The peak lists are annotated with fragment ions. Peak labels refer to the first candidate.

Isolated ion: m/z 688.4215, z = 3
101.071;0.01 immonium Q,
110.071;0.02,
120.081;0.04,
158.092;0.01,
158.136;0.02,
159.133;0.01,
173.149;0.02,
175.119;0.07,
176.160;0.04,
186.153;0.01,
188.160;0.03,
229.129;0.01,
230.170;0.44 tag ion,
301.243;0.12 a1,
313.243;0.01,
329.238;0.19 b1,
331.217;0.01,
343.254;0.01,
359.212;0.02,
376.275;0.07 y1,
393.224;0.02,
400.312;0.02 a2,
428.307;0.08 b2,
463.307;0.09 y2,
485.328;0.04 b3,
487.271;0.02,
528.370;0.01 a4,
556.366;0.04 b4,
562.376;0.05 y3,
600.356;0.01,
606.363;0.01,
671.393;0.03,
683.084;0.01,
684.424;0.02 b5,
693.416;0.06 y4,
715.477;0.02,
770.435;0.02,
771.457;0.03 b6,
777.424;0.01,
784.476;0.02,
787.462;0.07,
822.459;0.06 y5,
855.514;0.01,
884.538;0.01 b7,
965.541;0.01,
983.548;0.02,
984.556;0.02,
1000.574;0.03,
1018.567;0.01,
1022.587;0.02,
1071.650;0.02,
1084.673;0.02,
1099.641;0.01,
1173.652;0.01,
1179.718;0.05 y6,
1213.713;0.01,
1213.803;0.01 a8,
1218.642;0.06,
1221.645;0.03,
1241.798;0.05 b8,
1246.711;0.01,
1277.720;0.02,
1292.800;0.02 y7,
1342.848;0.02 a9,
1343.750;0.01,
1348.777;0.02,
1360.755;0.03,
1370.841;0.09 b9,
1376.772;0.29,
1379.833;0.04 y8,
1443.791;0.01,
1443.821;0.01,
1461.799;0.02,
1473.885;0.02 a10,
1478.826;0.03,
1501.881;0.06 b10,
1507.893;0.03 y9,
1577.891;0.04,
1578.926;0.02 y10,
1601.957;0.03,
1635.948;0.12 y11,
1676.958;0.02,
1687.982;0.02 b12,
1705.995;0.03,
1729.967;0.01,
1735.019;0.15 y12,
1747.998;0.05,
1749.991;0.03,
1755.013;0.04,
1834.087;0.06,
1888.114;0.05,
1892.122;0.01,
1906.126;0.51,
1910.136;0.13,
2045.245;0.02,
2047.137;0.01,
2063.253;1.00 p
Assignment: [TMT6plex]-VVGAQSLK[TMT6plex]EMVSK[TMT6plex]
Confidence: 99%
Modifications: a TMT 6/10/11-plex tag on the N-terminus, a TMT 6/10/11-plex tag on K8 and a TMT 6/10/11-plex tag on K13 | Theoretical neutral mass: 2062.2429 Da | Error: -0.1 ppm | Share of listed intensity explained: 57% | From protein: 6-phosphogluconate dehydrogenase, decarboxylating (PGD, P52209) | Taxon: Homo sapiens | Order not shown by the fragments: none

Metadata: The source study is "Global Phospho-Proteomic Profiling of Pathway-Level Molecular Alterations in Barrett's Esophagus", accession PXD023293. Organism of origin: Homo sapiens. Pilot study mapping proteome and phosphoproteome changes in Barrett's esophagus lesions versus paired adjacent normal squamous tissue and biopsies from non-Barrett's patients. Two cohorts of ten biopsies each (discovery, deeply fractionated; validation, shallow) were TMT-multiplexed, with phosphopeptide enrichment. Conditions of this sample: material: esophageal biopsy; multiplexed: Barrett's esophagus, paired adjacent normal and non-Barrett's control biopsies. Proteins were proteolysed with trypsin. The mass spectrometer used for acquisition was Q Exactive HF-X. Peaks come from MaxQuant's processed lists, in which most multiply charged fragments are given as 1+.